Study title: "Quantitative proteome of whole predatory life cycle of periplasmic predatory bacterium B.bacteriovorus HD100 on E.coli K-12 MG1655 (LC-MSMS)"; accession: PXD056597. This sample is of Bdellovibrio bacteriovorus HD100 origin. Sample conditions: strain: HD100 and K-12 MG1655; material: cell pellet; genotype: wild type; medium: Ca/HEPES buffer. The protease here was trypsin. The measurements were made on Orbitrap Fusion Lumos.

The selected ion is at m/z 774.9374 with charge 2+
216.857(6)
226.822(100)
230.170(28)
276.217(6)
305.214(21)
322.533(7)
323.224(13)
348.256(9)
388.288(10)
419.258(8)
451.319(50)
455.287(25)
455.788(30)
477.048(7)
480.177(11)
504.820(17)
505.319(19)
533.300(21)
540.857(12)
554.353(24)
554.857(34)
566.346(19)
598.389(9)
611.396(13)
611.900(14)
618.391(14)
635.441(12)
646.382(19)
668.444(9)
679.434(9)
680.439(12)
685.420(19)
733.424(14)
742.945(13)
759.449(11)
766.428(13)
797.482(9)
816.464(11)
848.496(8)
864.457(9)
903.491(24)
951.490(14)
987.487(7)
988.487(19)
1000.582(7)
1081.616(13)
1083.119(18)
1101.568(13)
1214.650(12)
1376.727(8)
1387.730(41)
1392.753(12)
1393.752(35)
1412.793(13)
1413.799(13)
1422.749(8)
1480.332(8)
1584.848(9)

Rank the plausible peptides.
1. [TMTpro]-NNISMSFK[TMTpro]: 99%

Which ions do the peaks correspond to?
305.214 whole tag, 419.258 b1, 451.319 y1, 533.300 b2, 598.389 y2, 618.391 a3, 646.382 b3, 685.420 y3, 733.424 b4, 766.428 prec-NH3^2, 816.464 y4, 864.457 b5, 903.491 y5, 951.490 b6